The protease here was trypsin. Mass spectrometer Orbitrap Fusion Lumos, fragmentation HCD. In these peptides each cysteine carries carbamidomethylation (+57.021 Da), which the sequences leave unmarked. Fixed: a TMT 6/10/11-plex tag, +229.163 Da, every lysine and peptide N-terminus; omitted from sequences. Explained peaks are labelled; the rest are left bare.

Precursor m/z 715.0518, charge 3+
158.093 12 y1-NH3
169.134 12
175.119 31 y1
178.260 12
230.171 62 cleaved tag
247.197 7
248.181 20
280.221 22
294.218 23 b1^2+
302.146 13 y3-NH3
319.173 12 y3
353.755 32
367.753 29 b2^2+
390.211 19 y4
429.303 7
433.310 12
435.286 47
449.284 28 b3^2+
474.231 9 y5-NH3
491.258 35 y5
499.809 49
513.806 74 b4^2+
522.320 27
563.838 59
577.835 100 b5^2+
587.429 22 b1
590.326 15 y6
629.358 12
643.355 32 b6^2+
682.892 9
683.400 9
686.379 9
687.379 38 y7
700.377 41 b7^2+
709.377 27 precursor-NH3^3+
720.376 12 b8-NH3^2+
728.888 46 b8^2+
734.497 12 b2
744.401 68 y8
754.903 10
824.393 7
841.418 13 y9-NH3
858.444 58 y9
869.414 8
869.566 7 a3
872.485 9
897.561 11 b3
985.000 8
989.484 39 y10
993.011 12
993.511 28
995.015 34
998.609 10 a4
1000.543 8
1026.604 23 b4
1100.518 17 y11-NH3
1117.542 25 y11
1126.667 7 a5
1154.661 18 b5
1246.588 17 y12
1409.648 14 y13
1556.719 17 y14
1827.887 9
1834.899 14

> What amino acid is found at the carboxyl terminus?
R (arginine).

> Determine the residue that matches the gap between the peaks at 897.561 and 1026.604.
Observed difference: 129.043. Matching residue: glutamate (E). Residue mass: 129.043.

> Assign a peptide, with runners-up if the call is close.
#1 KFYEQMNGPVTAGSR	0.99

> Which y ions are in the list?
y1, y3, y4, y5, y6, y7, y8, y9, y10, y11, y12, y13 and y14.